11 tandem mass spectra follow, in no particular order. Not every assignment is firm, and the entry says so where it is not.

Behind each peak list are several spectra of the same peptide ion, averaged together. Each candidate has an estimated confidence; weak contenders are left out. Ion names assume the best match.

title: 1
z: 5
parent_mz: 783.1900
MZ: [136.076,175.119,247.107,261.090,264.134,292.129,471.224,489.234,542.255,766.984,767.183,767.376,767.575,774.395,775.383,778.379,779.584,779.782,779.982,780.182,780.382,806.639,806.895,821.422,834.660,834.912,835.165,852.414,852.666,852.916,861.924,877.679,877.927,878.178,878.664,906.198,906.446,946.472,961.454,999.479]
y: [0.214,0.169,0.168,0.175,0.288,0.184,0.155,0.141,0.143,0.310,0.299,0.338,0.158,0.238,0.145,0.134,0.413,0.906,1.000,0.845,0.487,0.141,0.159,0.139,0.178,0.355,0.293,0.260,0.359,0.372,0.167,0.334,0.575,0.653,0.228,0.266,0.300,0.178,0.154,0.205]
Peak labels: {"y1": 175.119, "y14 2+": 821.422, "y16 2+": 946.472, "y23 3+": 961.454, "b2": 292.129, "b4-NH3": 489.234, "a2": 264.134, "precursor-H2O 5+": 779.584, "precursor-NH3 5+": 779.782, "KYSY internal": 542.255, "immonium Y": 136.076, "precursor-NH3 5+ iso1": 779.982, "precursor-NH3 5+ iso2": 780.182, "precursor-NH3 5+ iso3": 780.382}
Likeliest peptide: QYITALNIIHYM[Oxidation]HDKYSYEASLM[Oxidation]ALHDRDVIR
Match confidence: 60%

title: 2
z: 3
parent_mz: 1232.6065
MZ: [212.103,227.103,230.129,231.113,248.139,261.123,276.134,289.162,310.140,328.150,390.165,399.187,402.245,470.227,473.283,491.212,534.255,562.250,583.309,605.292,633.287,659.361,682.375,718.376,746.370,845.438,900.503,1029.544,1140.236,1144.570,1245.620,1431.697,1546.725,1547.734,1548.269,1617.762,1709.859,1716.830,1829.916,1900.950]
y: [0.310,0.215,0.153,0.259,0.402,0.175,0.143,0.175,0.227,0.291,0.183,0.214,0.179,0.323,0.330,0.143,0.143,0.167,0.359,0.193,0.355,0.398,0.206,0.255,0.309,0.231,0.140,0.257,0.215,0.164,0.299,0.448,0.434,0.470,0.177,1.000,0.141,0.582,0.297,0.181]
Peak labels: {"y16": 1829.916, "y27 2+": 1548.269, "b2": 276.134, "b5-H2O": 583.309, "b30-H2O 2+": 1709.859, "a2": 248.139}
Likeliest peptide: QFPN[Deamidated]IDN[Deamidated]AYMELGTNRADAVLHDTPNILYFIK
Match confidence: 15%
Lower-ranked matches: QFPN[Deamidated]IDNAYMELGTNRADAVLHDTPN[Deamidated]ILYFIK [15%]; QFPN[Deamidated]IDNAYMELGTN[Deamidated]RADAVLHDTPNILYFIK [15%]; QFPNIDN[Deamidated]AYMELGTNRADAVLHDTPN[Deamidated]ILYFIK [5%]

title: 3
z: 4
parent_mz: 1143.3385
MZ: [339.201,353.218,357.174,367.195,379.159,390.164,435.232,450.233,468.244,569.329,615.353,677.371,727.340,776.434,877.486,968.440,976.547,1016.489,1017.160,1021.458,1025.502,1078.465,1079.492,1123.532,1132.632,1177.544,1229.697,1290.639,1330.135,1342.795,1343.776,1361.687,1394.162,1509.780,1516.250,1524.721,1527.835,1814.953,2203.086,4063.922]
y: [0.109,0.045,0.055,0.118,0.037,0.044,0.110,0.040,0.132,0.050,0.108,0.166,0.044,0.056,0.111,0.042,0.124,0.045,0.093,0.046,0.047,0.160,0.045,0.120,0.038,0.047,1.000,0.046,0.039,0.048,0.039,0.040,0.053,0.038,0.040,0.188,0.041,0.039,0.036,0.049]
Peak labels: {"y6": 677.371, "y6 2+": 339.201, "y7": 776.434, "y8": 877.486, "y9": 976.547, "y11": 1132.632, "y12": 1229.697, "y12 2+": 615.353, "y13": 1342.795, "y15": 1527.835, "b4": 367.195, "b5": 468.244, "b10": 968.440, "b40": 4063.922, "b5-H2O": 450.233, "b12-NH3": 1177.544, "PGVV internal": 353.218, "y13 iso1": 1343.776}
Likeliest peptide: Q[Gln->pyro-Glu]GVVTDN[Deamidated]GNVILDVHGMEILDPIAMENAINAIPGVVTVGLFANR
Match confidence: 70%
Lower-ranked matches: Q[Gln->pyro-Glu]GVVTDNGN[Deamidated]VILDVHGMEILDPIAMENAINAIPGVVTVGLFANR [15%]
Protein: Ribose-5-phosphate isomerase A (rpiA, P0A7Z0)
Organism: Escherichia coli

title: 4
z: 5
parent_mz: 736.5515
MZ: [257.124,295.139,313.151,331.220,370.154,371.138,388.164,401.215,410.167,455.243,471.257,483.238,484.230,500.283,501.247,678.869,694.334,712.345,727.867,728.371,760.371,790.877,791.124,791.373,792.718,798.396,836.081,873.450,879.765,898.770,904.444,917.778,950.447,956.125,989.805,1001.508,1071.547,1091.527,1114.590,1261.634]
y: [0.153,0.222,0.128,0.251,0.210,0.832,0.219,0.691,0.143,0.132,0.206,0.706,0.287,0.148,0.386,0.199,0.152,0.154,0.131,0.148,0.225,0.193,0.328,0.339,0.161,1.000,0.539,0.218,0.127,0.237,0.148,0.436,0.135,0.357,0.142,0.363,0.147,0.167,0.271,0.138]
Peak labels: {"y2": 331.220, "y13 2+": 798.396, "y15 2+": 904.444, "y19 3+": 760.371, "y21 3+": 836.081, "y22 3+": 879.765, "y23 3+": 898.770, "y24 3+": 917.778, "y25 3+": 956.125, "y26 3+": 989.805, "b2": 257.124, "b3": 388.164, "b4": 501.247, "b6": 712.345, "b3-H2O": 370.154, "b3-NH3": 371.138, "b4-H2O": 483.238, "b6-H2O": 694.334, "PNT-H2O internal": 295.139, "PNT internal": 313.151}
Likeliest peptide: QQMLPNTN[Deamidated]GGMLNSNRNPDSSLNQQHMLPERR
Match confidence: 50%
Lower-ranked matches: QQMLPNTNGGMLNSNRN[Deamidated]PDSSLNQQHMLPERR [15%]; QQMLPNTNGGMLN[Deamidated]SNRNPDSSLNQQHMLPERR [10%]; QQMLPNTNGGMLNSN[Deamidated]RNPDSSLNQQHMLPERR [10%]
Protein: Uncharacterized protein YhhA (yhhA, P0ADX7)
Organism: Escherichia coli

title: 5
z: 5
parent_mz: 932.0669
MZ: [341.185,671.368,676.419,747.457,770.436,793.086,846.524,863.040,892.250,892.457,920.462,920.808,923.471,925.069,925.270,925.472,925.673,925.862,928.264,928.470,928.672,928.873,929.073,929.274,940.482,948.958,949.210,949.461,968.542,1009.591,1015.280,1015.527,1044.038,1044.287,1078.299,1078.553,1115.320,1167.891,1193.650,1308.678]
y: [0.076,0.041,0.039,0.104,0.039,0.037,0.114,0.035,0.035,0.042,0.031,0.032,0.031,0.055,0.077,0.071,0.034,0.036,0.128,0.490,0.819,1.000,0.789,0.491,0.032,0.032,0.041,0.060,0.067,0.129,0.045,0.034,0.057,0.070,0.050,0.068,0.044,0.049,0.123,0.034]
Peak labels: {"y5": 676.419, "y6": 747.457, "y7": 846.524, "y8": 1009.591, "y15 2+": 892.457, "y38 5+": 892.250, "precursor-H2O 5+": 928.470, "precursor-NH3 5+": 928.672, "precursor-NH3 5+ iso1": 928.873, "precursor-NH3 5+ iso2": 929.073, "precursor-NH3 5+ iso3": 929.274}
Likeliest peptide: QAFHDASFMLRPAHQQQVADILRDPEASEN[Deamidated]DKYVALQFLR
Match confidence: 60%

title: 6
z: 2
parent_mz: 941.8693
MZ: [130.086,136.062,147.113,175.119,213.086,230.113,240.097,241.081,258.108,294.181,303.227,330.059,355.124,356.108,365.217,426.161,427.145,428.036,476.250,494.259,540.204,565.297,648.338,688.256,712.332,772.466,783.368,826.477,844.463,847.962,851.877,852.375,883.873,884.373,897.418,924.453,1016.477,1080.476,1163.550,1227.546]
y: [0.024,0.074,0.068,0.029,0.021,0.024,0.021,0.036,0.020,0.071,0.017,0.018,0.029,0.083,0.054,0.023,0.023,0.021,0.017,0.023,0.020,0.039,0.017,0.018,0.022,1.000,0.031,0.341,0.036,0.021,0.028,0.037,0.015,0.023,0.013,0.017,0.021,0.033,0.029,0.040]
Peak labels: {"y1": 147.113, "y2": 294.181, "y3": 365.217, "y4": 494.259, "y5": 565.297, "y6": 712.332, "y7": 783.368, "y8": 897.418, "b2": 258.108, "y1-NH3": 130.086, "y4-H2O": 476.250, "y6-CH4SO": 648.338, "y10-H3PO4": 1080.476, "y11-H3PO4": 1227.546, "b2-H2O": 240.097, "b2-NH3": 241.081, "b3-H2O": 355.124, "b3-NH3": 356.108, "b4-H2O": 426.161, "b4-NH3": 427.145, "b5-H2O": 540.204, "b6-NH3": 688.256, "a2": 230.113}
Likeliest peptide: QEDANFS[Phospho]NNAM[Oxidation]AEAFK
Match confidence: 99%
Protein: Small ribosomal subunit protein bS1 (rpsA, P0AG67)
Organism: Escherichia coli
Order taken from the database: Q1-E2, D3-N8

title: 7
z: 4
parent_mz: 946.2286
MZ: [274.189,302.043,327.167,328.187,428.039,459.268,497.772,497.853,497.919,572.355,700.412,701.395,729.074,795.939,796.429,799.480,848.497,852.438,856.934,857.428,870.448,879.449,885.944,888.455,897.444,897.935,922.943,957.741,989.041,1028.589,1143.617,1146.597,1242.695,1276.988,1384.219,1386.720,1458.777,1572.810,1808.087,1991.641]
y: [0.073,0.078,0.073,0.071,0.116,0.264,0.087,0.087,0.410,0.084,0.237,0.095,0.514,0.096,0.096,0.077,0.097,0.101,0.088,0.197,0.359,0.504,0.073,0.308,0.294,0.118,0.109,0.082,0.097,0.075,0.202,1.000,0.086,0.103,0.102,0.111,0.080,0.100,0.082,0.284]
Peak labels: {"y2": 274.189, "y4": 459.268, "y5": 572.355, "y6": 700.412, "y7": 799.480, "y9": 1028.589, "y10": 1143.617, "y11": 1242.695, "y15": 1572.810}
Likeliest peptide: PTTVNGGTVHFKGEVVNAAC[Carbamidomethyl]AVDAGSVDQTVQLGQVR
Match confidence: 90%
Order taken from the database: P1-V22, D23-S26, Q29-T30, G34-Q35, V36-R37

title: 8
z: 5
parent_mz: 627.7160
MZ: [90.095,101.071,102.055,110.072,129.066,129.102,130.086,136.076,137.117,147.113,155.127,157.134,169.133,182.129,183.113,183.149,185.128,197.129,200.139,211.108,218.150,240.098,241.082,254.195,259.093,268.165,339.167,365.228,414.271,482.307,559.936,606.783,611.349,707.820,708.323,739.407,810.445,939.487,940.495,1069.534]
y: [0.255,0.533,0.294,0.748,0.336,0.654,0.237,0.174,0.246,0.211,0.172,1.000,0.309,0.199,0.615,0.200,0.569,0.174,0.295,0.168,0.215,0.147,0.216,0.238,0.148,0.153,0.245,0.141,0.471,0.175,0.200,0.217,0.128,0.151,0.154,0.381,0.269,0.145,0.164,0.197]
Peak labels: {"y1": 147.113, "y2": 218.150, "y4": 414.271, "b2": 211.108, "b3": 339.167, "y1-H2O": 129.102, "y1-NH3": 130.086, "y2-H2O": 200.139, "y11-NH3 2+": 611.349, "a2": 183.113, "PVA internal": 268.165, "immonium Q": 101.071, "immonium E": 102.055, "immonium H": 110.072, "immonium Y": 136.076}
Likeliest peptide: Q[Gln->pyro-Glu]VQQPVMDRYQQHGM[Oxidation]APLTQEQKPVAK
Match confidence: 35%
Lower-ranked matches: Q[Gln->pyro-Glu]VQQPVM[Oxidation]DRYQQHGMAPLTQEQKPVAK [20%]

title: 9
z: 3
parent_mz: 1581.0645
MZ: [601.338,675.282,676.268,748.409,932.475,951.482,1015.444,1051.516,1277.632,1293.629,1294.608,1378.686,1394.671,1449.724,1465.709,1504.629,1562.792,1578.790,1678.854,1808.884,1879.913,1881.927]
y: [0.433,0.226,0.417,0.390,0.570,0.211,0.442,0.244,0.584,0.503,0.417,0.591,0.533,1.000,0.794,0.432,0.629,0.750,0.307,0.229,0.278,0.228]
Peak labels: {"y6": 601.338, "y7": 748.409, "y12": 1277.632, "y13": 1378.686, "y14": 1449.724, "y15": 1562.792, "y17": 1808.884, "y18": 1879.913, "b6-H2O": 676.268, "b9-H2O": 1015.444, "b13-H2O": 1504.629}
Likeliest peptide: QPEHSN[Deamidated]PLEC[Carbamidomethyl]DTLC[Carbamidomethyl]FMGTTVVSGTAQAM[Oxidation]VIATGANTWFGQLAGR
Match confidence: 40%
Lower-ranked matches: QPEHSN[Deamidated]PLEC[Carbamidomethyl]DTLC[Carbamidomethyl]FMGTTVVSGTAQAMVIATGANTW[Oxidation]FGQLAGR [20%]

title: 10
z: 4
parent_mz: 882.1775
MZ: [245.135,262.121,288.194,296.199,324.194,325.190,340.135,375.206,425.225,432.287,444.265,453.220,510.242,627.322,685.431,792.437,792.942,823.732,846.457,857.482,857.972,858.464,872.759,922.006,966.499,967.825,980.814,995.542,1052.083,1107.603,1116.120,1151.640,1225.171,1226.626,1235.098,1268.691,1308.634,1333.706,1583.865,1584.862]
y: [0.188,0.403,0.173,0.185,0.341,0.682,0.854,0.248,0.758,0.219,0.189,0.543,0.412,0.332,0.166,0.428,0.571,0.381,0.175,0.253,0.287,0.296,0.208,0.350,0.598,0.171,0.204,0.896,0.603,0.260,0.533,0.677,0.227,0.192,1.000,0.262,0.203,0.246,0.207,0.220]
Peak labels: {"y4": 432.287, "y21 2+": 1235.098, "y21 3+": 823.732, "y25 3+": 980.814, "b3": 324.194, "b22 2+": 1308.634, "b22 3+": 872.759, "a3": 296.199}
Likeliest peptide: Q[Gln->pyro-Glu]VIFN[Deamidated]PNLFPYENMEGKIDRPEEYADIATK
Match confidence: 35%
Lower-ranked matches: Q[Gln->pyro-Glu]VIFNPN[Deamidated]LFPYENMEGKIDRPEEYADIATK [25%]

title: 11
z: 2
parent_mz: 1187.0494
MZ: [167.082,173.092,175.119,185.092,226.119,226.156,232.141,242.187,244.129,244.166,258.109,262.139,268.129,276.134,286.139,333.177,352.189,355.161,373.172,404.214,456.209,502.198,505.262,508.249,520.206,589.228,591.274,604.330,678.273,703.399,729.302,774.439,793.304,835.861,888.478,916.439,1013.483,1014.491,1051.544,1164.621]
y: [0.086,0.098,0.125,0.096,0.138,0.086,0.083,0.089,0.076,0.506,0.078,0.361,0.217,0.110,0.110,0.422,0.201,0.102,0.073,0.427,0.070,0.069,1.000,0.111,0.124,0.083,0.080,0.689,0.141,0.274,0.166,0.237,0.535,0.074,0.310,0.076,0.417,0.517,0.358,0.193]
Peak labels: {"y2": 262.139, "y3": 333.177, "y4": 404.214, "y5": 505.262, "y6": 604.330, "y7": 703.399, "y8": 774.439, "y9": 888.478, "y10": 1051.544, "y11": 1164.621, "b2": 185.092, "b3": 286.139, "b4": 373.172, "b5": 520.206, "b7": 678.273, "b8": 793.304, "y2-H2O": 244.129, "b2-H2O": 167.082, "b3-H2O": 268.129, "b4-H2O": 355.161, "b5-CH4SO": 456.209, "b5-H2O": 502.198, "b6-H2O": 589.228, "b8-CH4SO": 729.302, "TA internal": 173.092, "AAD internal": 258.109}
Likeliest peptide: PSTSM[Oxidation]SADGPFN[Deamidated]LYNAVVTAADK
Match confidence: 99%
Protein: L-asparaginase 2 (ansB, P00805)
Organism: Escherichia coli
Order taken from the database: P1-S2, S6-A7, G9-N12, D22-K23

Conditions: The analysed material came from Escherichia coli. MS2 fragmentation method: HCD.